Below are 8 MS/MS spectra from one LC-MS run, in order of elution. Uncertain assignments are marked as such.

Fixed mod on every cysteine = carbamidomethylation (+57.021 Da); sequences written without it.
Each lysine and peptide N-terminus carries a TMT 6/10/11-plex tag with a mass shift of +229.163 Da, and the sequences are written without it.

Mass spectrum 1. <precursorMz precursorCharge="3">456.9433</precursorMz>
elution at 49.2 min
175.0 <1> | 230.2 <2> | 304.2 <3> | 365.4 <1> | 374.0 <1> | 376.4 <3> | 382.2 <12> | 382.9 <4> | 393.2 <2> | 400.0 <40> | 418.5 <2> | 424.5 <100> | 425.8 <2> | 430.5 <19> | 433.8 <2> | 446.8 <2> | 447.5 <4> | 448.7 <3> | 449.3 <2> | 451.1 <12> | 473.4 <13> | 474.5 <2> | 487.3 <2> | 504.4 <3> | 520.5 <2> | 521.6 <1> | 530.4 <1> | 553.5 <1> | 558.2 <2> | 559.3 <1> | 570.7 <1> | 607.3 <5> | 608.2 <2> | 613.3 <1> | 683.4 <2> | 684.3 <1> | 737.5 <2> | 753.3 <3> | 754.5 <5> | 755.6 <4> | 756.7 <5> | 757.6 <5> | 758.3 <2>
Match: not identified

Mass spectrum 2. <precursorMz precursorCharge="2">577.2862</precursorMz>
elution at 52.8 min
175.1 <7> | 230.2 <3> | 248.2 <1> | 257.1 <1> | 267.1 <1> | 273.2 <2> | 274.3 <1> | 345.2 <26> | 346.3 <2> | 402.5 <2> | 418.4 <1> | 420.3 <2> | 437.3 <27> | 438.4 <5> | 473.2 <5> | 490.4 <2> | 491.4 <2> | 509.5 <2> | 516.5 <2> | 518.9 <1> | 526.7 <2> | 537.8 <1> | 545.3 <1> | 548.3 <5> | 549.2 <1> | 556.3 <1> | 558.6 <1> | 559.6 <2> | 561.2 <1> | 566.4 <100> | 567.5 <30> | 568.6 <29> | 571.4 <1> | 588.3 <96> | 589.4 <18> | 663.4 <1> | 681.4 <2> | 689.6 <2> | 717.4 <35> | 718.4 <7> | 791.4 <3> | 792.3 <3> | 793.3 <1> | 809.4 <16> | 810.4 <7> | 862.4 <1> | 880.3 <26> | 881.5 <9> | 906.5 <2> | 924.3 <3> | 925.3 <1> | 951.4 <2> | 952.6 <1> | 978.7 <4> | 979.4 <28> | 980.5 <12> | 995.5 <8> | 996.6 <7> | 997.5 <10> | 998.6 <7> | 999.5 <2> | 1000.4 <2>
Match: DQDEYVR (confidence 90%)
Protein match: Sperm-associated antigen 6 (SPAG6, A0A671WBP1) | Order not shown by the fragments: none
Fragment annotation: 175.1 y1, 437.3 y3, 566.4 y4, 809.4 y6, 345.2 b1, 473.2 b2, 588.3 b3, 717.4 b4, 880.3 b5, 979.4 b6, 420.3 y3-NH3, 548.3 y4-H2O, 791.4 y6-H2O, 951.4 a6, 438.4 y3 isotope, 567.5 y4 isotope, 589.4 b3 isotope, 718.4 b4 isotope, 810.4 y6 isotope, 881.5 b5 isotope, 980.5 b6 isotope

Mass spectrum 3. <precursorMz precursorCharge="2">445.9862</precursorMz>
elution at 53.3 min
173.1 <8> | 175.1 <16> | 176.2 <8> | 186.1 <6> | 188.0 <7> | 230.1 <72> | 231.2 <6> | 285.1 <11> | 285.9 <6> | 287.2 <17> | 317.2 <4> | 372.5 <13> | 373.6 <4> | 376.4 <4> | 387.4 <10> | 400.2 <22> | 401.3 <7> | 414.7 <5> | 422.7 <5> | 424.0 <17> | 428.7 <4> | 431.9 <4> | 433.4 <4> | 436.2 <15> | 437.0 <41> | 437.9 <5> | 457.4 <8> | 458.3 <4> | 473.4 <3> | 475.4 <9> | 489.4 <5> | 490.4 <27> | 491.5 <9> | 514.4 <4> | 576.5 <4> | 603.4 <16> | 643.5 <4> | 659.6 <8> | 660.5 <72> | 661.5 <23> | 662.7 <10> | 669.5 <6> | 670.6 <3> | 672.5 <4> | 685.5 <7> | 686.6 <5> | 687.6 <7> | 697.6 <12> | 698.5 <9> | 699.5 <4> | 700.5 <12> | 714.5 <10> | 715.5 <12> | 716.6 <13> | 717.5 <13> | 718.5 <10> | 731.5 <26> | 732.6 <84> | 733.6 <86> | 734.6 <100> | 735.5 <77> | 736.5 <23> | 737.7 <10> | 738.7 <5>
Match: no confident match

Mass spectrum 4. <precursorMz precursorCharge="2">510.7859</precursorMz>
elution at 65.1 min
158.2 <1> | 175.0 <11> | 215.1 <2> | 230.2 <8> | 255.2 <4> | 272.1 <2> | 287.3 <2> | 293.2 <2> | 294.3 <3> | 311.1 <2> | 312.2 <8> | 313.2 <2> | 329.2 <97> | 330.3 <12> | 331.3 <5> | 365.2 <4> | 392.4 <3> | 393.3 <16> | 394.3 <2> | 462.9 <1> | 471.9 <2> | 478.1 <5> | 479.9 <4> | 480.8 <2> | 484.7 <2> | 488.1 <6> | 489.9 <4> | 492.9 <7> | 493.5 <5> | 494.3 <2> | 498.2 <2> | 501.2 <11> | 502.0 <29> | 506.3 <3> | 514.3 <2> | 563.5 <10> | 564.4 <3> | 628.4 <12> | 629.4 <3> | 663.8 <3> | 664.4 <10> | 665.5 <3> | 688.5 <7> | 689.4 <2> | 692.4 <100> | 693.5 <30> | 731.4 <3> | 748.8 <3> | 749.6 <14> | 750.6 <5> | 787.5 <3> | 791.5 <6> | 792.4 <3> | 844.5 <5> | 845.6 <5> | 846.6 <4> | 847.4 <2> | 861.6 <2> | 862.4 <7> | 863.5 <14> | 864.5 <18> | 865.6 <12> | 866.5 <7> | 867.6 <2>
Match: YLGEGPR (confidence 80%)
Fragment annotation: 175.0 y1, 272.1 y2, 329.2 y3, 628.4 y6, 393.3 b1, 506.3 b2, 563.5 b3, 692.4 b4, 749.6 b5, 255.2 y2-NH3, 312.2 y3-NH3, 731.4 b5-H2O, 365.2 a1, 664.4 a4, 502.0 prec-H2O^2+, 394.3 b1 isotope, 564.4 b3 isotope, 629.4 y6 isotope, 693.5 b4 isotope, 750.6 b5 isotope

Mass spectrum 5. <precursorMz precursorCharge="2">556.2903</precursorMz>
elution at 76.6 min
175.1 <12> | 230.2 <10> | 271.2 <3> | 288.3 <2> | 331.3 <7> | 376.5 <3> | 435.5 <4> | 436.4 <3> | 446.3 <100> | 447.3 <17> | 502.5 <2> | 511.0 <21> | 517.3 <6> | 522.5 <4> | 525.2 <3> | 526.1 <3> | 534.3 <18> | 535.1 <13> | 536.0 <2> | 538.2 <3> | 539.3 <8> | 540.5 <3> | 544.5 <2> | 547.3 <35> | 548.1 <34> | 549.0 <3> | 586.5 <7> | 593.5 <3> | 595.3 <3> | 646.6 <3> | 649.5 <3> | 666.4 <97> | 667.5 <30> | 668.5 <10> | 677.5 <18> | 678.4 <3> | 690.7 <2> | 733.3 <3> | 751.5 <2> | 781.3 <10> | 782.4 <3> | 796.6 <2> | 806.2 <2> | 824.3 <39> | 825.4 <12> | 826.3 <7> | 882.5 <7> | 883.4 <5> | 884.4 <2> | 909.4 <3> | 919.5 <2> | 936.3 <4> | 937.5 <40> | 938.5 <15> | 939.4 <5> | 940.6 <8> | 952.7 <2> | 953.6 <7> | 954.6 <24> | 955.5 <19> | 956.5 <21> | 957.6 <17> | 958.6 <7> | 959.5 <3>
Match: TDACFIR (confidence 85%)
Protein match: 26S proteasome regulatory subunit 7 (PSMC2, A0A671YF28) | Order not shown by the fragments: none
Fragment annotation: 175.1 y1, 288.3 y2, 435.5 y3, 595.3 y4, 666.4 y5, 781.3 y6, 331.3 b1, 446.3 b2, 517.3 b3, 677.5 b4, 824.3 b5, 937.5 b6, 271.2 y2-NH3, 919.5 b6-H2O, 547.3 prec-H2O^2+, 447.3 b2 isotope, 667.5 y5 isotope, 678.4 b4 isotope, 782.4 y6 isotope, 825.4 b5 isotope, 938.5 b6 isotope

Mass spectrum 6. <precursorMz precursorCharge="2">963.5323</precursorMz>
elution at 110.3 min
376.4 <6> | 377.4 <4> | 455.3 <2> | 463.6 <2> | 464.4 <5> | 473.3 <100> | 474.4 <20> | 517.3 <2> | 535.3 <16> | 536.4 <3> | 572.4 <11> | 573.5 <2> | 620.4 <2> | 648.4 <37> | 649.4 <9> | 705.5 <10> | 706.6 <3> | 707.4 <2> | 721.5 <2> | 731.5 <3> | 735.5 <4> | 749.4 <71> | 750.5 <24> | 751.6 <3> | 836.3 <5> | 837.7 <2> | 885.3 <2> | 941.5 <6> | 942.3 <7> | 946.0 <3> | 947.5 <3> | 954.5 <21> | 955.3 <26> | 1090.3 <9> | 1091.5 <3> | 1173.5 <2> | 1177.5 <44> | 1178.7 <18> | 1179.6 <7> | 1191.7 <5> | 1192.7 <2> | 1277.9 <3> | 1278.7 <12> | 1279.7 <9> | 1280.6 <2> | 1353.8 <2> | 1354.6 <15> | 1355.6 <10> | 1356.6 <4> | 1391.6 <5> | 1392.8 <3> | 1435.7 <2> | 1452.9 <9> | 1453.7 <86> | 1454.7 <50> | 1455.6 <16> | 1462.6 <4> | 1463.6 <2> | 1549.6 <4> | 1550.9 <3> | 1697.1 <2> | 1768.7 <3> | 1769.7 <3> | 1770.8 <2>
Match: no peptide assigned

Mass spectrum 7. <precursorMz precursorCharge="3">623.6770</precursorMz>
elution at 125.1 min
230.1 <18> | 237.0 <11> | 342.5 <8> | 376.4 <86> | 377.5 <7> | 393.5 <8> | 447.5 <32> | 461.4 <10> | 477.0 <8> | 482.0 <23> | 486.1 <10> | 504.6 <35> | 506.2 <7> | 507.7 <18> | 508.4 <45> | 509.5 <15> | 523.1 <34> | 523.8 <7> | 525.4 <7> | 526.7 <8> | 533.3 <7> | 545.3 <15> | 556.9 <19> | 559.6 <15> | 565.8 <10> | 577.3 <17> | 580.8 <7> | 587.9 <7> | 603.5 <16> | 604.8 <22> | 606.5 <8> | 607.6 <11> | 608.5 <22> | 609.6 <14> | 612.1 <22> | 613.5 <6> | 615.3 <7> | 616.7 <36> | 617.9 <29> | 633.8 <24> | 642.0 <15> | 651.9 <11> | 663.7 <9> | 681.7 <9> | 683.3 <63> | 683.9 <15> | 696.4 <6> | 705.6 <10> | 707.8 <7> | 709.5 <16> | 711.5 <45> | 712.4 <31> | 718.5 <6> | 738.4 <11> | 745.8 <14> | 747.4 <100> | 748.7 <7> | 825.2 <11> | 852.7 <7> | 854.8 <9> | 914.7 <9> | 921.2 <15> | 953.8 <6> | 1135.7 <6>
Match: SMSTDGLMTLVGAK (confidence 98%)
Protein match: Citrate synthase (CS, A0A0B4KJH3) | Order not shown by the fragments: S1-M2, S3-L7, M8-T9
Fragment annotation: 376.4 y1, 447.5 y2, 504.6 y3, 603.5 y4, 711.5 y12^2+, 461.4 b7^2+, 577.3 b9^2+, 683.3 b11^2+, 747.4 b13^2+, 1135.7 b9-H2O, 608.5 y10-H2O^2+ or a4, 377.5 y1 isotope

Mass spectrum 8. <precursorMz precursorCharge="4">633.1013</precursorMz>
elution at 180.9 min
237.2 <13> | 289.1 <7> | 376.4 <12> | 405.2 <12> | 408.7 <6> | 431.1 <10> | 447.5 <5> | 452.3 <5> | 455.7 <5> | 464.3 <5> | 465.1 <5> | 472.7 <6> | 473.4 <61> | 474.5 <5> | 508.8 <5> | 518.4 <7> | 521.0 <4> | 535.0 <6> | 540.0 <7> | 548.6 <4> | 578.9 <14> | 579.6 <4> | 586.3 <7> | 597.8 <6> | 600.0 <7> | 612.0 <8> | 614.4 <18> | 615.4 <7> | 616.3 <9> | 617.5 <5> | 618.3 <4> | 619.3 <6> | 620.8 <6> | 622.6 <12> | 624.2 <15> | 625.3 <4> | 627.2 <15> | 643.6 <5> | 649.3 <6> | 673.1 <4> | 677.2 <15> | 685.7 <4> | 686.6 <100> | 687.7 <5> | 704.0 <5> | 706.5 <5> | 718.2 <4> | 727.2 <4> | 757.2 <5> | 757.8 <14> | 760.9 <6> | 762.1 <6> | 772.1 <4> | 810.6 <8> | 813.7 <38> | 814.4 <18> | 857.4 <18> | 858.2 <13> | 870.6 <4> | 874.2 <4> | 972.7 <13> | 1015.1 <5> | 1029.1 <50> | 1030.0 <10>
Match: GDLNPAIDFLDLLSDDIPK (confidence 90%)
Protein match: Radial spoke head protein 9 homolog (RSPH9, A0A671WX49) | Order not shown by the fragments: G1-I7, D8-L12
Fragment annotation: 376.4 y1, 473.4 y2, 237.2 y2^2+, 810.6 y12^2+, 757.8 b12^2+, 813.7 b13^2+, 857.4 b14^2+, 972.7 b16^2+, 1029.1 b17^2+, 474.5 y2 isotope

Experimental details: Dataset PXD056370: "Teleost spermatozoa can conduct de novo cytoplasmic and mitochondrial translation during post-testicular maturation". The analysed material came from Sparus aurata. Protein cleavage by trypsin. Fragmentation used: CID. Fragment m/z values are accurate only to about 0.5.